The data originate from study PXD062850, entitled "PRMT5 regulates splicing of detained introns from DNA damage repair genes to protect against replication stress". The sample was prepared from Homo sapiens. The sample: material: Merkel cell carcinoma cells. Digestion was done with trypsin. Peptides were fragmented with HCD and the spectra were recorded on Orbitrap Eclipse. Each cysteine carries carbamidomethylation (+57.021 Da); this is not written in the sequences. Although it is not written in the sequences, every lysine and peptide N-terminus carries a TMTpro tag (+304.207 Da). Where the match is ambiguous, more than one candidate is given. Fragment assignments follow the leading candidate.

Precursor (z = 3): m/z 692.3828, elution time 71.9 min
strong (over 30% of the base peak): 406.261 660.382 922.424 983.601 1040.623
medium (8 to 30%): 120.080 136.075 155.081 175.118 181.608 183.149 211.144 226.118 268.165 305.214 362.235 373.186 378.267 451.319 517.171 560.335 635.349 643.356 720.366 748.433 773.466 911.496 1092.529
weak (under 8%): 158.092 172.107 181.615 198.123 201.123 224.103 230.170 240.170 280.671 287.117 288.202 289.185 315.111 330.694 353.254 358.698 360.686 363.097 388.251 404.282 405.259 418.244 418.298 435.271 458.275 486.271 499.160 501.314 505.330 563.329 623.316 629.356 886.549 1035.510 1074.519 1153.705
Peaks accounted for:
y1	175.118
y2	288.202
y3	435.271
y4	563.329
y5	660.382
y5^2	330.694
y6	773.466
y7	886.549
y8	983.601
y9	1040.623
y10	1153.705
b1	406.261
b3	560.335
b4	720.366
b6	922.424
b7	1035.510
b8	1092.529
y1-17	158.092
y3-17	418.244
y5-17	643.356
b8-18	1074.519
a1	378.267
PG internal	155.081
PL-28 internal	183.149
PQ-28 internal	198.123
PL internal	211.144
PQ internal	226.118
LGP internal	268.165
PGC internal	315.111
CSD internal	363.097
PQF internal	373.186
IPQF internal	486.271
PGCSD internal	517.171
immonium F	120.080
cleaved tag	305.214
Suggested sequence: TPGCSDLGPLIPQFLR (99%)
Modified residues: only the fixed ones
Matched intensity: 76%
Backbone bonds with an ion: 13 of 15
Protein: Integrator complex assembly factor BRAT1 (BRAT1, Q6PJG6)
Protein's organism: Homo sapiens
Observed mass: 2074.127 Da
Stretches of unproven order: P2-G3, S5-D6